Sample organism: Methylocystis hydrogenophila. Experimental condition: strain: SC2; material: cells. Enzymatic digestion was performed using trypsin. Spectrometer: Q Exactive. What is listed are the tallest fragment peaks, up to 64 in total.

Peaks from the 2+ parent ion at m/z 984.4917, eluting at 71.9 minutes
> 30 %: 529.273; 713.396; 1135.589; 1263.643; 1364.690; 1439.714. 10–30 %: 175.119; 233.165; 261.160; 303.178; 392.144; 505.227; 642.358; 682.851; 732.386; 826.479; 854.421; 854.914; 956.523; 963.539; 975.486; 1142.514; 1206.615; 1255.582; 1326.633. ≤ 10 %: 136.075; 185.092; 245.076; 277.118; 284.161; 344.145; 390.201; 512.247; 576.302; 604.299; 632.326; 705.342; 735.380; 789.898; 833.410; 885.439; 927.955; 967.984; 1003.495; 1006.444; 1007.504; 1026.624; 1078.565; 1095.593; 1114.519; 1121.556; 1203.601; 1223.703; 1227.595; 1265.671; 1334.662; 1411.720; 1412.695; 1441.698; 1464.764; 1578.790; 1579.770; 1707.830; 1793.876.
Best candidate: LFEDVTGAGDHLALPEQR
Confidence: secure
Modified residues: none
Precursor error: -3.1 ppm
Share of listed intensity explained: 83%
Observed mass: 1966.969 Da
Order taken from the database: P15-E16
Interpreted peaks: y4 at 529.27, y13 at 1364.69, y12 at 1263.64, y6 at 713.40, y10 at 1135.59, b14 at 1439.71, y5 at 642.36, y8 at 963.54, b13 at 1326.63, y2 at 303.18, a2 at 233.17, b4 at 505.23, y14++ at 732.39, b2 at 261.16, y1 at 175.12, y13++ at 682.85, y7 at 826.48, b11 at 1142.51, precursor-H2O++ at 975.49, y11 at 1206.62, y16++ at 854.42, int(FED) at 392.14, y15++ at 789.90, y17++ at 927.96, b5 at 604.30, a5 at 576.30, y15 at 1578.79, y12++ at 632.33, y9 at 1078.57, y16 at 1707.83, b6 at 705.34, a11 at 1114.52, b3 at 390.20, int(ED) at 245.08, int(EDV) at 344.15, b8 at 833.41, a14 at 1411.72, b17 at 1793.88, y4-NH3 at 512.25, int(FE) at 277.12